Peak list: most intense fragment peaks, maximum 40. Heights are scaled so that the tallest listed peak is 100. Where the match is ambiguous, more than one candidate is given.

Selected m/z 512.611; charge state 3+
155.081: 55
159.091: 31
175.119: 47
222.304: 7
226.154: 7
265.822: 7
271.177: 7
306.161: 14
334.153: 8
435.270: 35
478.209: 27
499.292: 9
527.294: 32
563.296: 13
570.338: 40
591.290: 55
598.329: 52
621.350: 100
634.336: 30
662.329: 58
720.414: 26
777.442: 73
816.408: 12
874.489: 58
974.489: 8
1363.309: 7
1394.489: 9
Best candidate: M[+15.9949]RSSLAPGVWFLR
Reliability: secure, 99%
Elemental formula: C70H110N20O17S | Calculated monoisotopic mass: 1534.8079 Da | Explained intensity: 89% | Residues whose order the peaks leave open: M1-S4, F11-L12
Assigned peaks: [(155.081, "int. PG"), (159.091, "Imm-W"), (175.119, "y1"), (271.177, "y2-NH3"), (306.161, "int. WF-CO"), (334.153, "int. WF"), (435.270, "y3"), (478.209, "b4"), (527.294, "b5-CH4SO"), (563.296, "a5"), (591.290, "b5"), (598.329, "b6-CH4SO"), (621.350, "y4"), (634.336, "a6"), (662.329, "b6"), (720.414, "y5"), (777.442, "y6"), (816.408, "b8"), (874.489, "y7")]

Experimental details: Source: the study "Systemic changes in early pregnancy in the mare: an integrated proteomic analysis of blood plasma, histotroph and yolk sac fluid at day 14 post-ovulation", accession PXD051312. The sample derives from Equus caballus. Digestion protease: trypsin. Method used for fragmentation: HCD.